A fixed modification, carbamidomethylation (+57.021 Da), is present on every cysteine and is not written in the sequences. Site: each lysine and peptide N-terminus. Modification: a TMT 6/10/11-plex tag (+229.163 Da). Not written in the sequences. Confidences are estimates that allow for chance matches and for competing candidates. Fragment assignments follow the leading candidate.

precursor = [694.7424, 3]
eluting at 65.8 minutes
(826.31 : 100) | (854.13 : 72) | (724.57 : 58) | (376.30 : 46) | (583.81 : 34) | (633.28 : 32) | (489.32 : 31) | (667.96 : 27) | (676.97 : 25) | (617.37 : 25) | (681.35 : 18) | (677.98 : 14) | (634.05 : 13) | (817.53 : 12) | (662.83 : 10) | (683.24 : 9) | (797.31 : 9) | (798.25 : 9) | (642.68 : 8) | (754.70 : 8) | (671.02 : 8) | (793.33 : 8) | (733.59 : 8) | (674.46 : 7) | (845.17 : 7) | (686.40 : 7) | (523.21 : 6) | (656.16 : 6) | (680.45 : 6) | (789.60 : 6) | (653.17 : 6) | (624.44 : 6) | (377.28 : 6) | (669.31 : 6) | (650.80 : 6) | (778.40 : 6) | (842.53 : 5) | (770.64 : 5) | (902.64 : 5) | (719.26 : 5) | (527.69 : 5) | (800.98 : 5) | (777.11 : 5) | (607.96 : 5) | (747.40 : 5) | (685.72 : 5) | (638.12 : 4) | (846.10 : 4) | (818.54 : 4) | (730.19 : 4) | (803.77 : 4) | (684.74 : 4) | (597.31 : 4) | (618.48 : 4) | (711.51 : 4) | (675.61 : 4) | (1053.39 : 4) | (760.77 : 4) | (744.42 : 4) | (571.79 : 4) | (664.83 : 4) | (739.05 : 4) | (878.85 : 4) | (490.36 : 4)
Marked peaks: 376.30 = y1, 377.28 = y1 iso1, 489.32 = y2, 490.36 = y2 iso1, 583.81 = b8++, 617.37 = y3, 618.48 = y3 iso1, 633.28 = b9++, 667.96 = b10-H2O++, 676.97 = b10++, 724.57 = b11-H2O++, 817.53 = y5, 818.54 = y5 iso1, 854.13 = b13++, 1053.39 = b7
Call: ELPPEEELVSLQLK
Estimated confidence: high, 85%
Lower-ranked matches: DQPNERQVRIQLK - very low, 5%
Modified residues: only the fixed ones
Molecular formula: C89[13C]8H162N18[15N]2O29
Backbone bonds with an ion: 7 of 13
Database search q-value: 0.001
From protein: Neuroligin-2 (NLGN2, Q8NFZ4)
Position in protein: 735-748
Species: Homo sapiens
Order not fixed by the main ion series: E1-E7

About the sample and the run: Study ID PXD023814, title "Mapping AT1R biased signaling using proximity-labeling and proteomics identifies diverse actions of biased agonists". Sample organism: Homo sapiens. Sample conditions: material: cells (streptavidin-enriched proximity-labeled proteins); genotype: doxycycline-inducible AT1R-APEX overexpression; extract: biotin-streptavidin enrichment; method: TMT multiplexed labeling, Orbitrap. Proteolytic enzyme: trypsin. The fragments were produced by CID. Fragment masses are of low resolution, good to about 0.5 m/z.